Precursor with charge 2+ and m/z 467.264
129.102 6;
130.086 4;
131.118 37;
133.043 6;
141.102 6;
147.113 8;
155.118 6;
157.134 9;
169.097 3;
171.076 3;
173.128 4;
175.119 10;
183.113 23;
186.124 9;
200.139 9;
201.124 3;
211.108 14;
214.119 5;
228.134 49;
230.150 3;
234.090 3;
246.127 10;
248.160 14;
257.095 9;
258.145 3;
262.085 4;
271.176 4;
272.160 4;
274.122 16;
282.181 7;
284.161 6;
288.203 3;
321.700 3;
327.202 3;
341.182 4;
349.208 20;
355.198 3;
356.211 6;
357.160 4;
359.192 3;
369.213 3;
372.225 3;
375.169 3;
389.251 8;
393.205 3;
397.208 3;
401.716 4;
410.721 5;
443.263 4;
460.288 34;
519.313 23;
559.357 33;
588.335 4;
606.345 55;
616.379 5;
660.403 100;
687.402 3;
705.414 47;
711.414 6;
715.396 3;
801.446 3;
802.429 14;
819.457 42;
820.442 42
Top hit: INVSGLTTK isolated at M+1
Confidence: 90%
Mods: none; Formula: C40H73N11O14; Bonds covered: 7 of 8; Taxon: Homo sapiens; Order not fixed by the main ion series: G5-L6
Peak identities:
129.102 6 (y1-H2O);
130.086 4 (y1-NH3);
131.118 37 (unassigned);
133.043 6 (unassigned);
141.102 6 (unassigned);
147.113 8 (y1);
155.118 6 (unassigned);
157.134 9 (unassigned);
169.097 3 (unassigned);
171.076 3 (unassigned);
173.128 4 (unassigned);
175.119 10 (unassigned);
183.113 23 (unassigned);
186.124 9 (internal NV-CO);
200.139 9 (a2);
201.124 3 (unassigned);
211.108 14 (b2-NH3);
214.119 5 (internal NV);
228.134 49 (b2);
230.150 3 (y2-H2O);
234.090 3 (unassigned);
246.127 10 (unassigned);
248.160 14 (y2);
257.095 9 (unassigned);
258.145 3 (internal SGL);
262.085 4 (unassigned);
271.176 4 (unassigned);
272.160 4 (internal GLT);
274.122 16 (unassigned);
282.181 7 (unassigned);
284.161 6 (unassigned);
288.203 3 (unassigned);
321.700 3 (unassigned);
327.202 3 (b3);
341.182 4 (unassigned);
349.208 20 (y3);
355.198 3 (unassigned);
356.211 6 (unassigned);
357.160 4 (unassigned);
359.192 3 (internal SGLT);
369.213 3 (unassigned);
372.225 3 (unassigned);
375.169 3 (unassigned);
389.251 8 (unassigned);
393.205 3 (unassigned);
397.208 3 (b4-NH3);
401.716 4 (y8-NH3^2);
410.721 5 (unassigned);
443.263 4 (unassigned);
460.288 34 (unassigned);
519.313 23 (y5);
559.357 33 (unassigned);
588.335 4 (y6-H2O);
606.345 55 (y6);
616.379 5 (unassigned);
660.403 100 (unassigned);
687.402 3 (y7-H2O);
705.414 47 (y7);
711.414 6 (unassigned);
715.396 3 (unassigned);
801.446 3 (y8-H2O);
802.429 14 (y8-NH3);
819.457 42 (y8);
820.442 42 (unassigned)
Further peaks fit a co-eluting peptide: LC[Carbamidomethyl]TVATLR [z=2] - y1 175.119, b2 274.122, y2 288.203, b3 375.169, y3 389.251, y4 460.288, y5 559.357, y6 660.403

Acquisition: Source organism: Homo sapiens. The sample: fraction: 07. Proteins were cut into peptides with trypsin. Precursor fragmentation: HCD.